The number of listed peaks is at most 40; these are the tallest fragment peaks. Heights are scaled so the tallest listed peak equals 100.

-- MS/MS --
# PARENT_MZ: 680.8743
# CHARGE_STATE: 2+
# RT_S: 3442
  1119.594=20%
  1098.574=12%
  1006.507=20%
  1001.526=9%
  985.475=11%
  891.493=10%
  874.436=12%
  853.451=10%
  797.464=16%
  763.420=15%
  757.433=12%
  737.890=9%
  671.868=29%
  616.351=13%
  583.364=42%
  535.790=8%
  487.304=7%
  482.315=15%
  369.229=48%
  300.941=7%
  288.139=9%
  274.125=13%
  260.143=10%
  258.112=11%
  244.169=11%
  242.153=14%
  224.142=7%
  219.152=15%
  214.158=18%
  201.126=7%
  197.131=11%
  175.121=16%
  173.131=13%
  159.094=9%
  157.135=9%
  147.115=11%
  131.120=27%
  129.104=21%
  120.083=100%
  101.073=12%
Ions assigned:
| m/z | ion |
|---|---|
| 175.121 | y1 +R |
| 487.304 | y4 +QAL |
| 616.351 | y5 +E |
| 763.420 | y6 +F |
| 1006.507 | y8 +DQ |
| 1119.594 | y9 +L |
| 242.153 | b2 +QL |
| 874.436 | b7 |
| 224.142 | b2-18 |
| 985.475 | b8-17 |
| 101.073 | a1 |
| 214.158 | a2 |
| 671.868 | precursor-18^2+ |
| 258.112 | EQ internal |
| 120.083 | imm F |
Assignment: QLLDQFEQALR (very strong, 99%)
PTMs: none; Chemical formula: C60H97N17O19; Precursor error: +14.2 ppm; Explained intensity: 46%; Backbone bonds with an ion: 6 of 10; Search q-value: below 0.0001; From protein: Fructose-1,6-bisphosphatase class 3 (fbp, A0A7Z8D449); Protein's organism: Carnobacterium divergens; Neutral mass: 1359.734 Da; Order not shown by the fragments: Q1-L2, D4-Q5, Q8-L10
Apparently also in the isolation window: LGFGVTHSEGLFDVTIPPR (3+), giving y3 369.229, y4 482.315, y5 583.364, y7 797.464, b11 1098.574

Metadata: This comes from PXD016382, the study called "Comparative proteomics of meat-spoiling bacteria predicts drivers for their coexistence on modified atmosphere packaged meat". Sample details: material: bacterial cells; medium: meat simulation medium; time: exponential growth phase. The protease used was trypsin. Mass spectrometer: Q Exactive HF-X. Fragmentation method: HCD.